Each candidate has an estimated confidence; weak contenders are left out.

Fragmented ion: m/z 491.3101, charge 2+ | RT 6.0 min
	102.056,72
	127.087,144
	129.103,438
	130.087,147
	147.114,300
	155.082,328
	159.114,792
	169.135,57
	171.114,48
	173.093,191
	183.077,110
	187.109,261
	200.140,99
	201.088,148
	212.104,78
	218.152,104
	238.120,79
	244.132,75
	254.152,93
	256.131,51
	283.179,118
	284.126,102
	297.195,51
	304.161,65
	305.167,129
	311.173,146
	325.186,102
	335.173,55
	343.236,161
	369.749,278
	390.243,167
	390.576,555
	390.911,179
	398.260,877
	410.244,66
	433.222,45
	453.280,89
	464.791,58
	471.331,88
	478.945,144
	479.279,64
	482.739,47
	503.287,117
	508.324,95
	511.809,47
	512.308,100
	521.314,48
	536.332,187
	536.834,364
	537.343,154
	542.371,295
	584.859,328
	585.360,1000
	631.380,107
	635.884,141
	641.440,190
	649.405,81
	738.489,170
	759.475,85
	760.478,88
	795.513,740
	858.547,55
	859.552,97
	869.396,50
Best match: SVGPVAKPVK (prob. 0.99)
Modifications: none; Formula: C45H80N12O12; Calculated mass: 980.6019 Da; Intensity explained: 43%; Bonds covered: 7 of 9; Source protein: Nitrate reductase (DEACI_1358, A0A8S0Y2E4); Protein's organism: Acididesulfobacillus acetoxydans; Measured neutral mass: 980.606 Da; Order taken from the database: S1-V2, P8-V9
Fragment ions: {"y(1)-H2O": 129.103, "y(1)-NH3": 130.087, "y(1)": 147.114, "a(2)": 159.114, "b(2)": 187.109, "b(3)": 244.132, "internal VGP": 254.152, "internal AKP": 297.195, "internal GPVA": 325.186, "y(3)": 343.236, "y(7)++": 369.749, "y(8)++": 398.260, "y(4)": 471.331, "y(5)": 542.371, "y(6)": 641.440, "y(7)": 738.489, "y(8)": 795.513}
Probably mixed in: EATPGGVVKKGEVAK/3 at m/z 490.62, with b(2) 201.088, y(2) 218.152, y(5) 503.287, y(6) 631.380, y(7) 759.475, y(8) 858.547

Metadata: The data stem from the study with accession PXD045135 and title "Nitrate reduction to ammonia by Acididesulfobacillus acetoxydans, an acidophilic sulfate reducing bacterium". Sample species: Acididesulfobacillus acetoxydans. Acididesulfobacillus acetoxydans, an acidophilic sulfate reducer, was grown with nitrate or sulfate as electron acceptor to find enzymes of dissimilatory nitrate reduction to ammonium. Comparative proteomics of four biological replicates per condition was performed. Recorded for this sample: strain: DSM 29876; material: cells; medium: anoxic basal medium with glycerol and yeast extract; time: mid-exponential phase; treatment: nitrate as electron acceptor (20 mM nitrate). Protein cleavage by trypsin. Instrument: Orbitrap Exploris 480 (fragmentation by HCD).